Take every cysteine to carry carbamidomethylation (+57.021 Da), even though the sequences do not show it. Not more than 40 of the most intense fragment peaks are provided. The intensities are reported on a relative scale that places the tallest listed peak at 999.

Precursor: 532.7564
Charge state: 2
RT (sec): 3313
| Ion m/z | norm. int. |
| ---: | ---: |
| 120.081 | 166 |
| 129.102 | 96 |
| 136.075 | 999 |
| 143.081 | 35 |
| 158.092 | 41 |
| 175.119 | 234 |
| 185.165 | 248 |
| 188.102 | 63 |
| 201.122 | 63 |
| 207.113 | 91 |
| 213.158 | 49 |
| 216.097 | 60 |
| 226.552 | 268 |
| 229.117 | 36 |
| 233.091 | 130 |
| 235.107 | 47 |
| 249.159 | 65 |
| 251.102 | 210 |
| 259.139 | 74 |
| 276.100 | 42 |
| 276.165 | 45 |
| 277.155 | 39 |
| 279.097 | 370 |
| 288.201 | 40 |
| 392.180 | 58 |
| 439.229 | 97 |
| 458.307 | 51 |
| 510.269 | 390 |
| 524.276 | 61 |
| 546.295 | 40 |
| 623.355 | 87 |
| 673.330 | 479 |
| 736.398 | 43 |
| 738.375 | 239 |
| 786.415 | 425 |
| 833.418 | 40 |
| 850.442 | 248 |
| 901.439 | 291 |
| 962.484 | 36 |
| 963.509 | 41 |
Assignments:
  175.12 y1 +R
  276.17 y2 +T
  439.23 y3 +Y
  510.27 y4 +A
  673.33 y5 +Y
  786.42 y6 +L
  901.44 y7 +D
  279.10 b2 +YD
  392.18 b3 +L
  158.09 y1-17
  259.14 y2-17
  251.10 a2
  201.12 internal-DL-28
  207.11 internal-YA-28
  229.12 internal-DL
  235.11 internal-YA
  249.16 internal-LY-28
  277.16 internal-LY
  136.08 Y immonium
Top candidate: YDLYAYTR
Confidence in the match: 0.99
PTMs: none
Molecular formula: C50H69N11O15
Theoretical neutral mass: 1063.4975 Da
Explained intensity: 66%
Backbone bonds with an ion: 7 of 7
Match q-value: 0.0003
Organism: Fervidobacterium changbaicum
Observed mass: 1063.498 Da
Order not fixed by the main ion series: none

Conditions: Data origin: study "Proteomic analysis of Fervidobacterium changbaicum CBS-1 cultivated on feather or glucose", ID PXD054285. Organism: Fervidobacterium changbaicum. Experimental condition: strain: CBS-1; genome: CP026721. Protease: trypsin. Note that the instrument was Orbitrap Exploris 480.